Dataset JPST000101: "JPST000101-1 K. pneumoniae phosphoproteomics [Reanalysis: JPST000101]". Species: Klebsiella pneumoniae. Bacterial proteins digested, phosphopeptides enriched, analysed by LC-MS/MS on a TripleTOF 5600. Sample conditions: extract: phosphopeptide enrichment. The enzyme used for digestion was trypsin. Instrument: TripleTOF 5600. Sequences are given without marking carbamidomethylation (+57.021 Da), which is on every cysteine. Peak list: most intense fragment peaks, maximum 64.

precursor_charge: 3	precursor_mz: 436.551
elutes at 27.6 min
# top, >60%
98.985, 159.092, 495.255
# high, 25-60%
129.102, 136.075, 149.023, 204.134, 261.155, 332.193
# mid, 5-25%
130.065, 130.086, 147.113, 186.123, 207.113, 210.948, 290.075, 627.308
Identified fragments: [(129.102, "y1-18"), (130.086, "y1-17"), (136.075, "imm Y"), (147.113, "y1"), (159.092, "imm W"), (186.123, "y2-18"), (204.134, "y2"), (261.155, "y3"), (332.193, "y4"), (495.255, "y5"), (627.308, "b6")]
Possible identities:
* APKDNTWYAGGK (99%)
Modified residues: none; Molecular formula: C59H86N16O18; Theoretical neutral mass: 1306.6306 Da; Intensity explained: 70%; Bond coverage: 6 of 11; Precursor neutral mass: 1306.631 Da; Residues the ladder does not order: A1-T6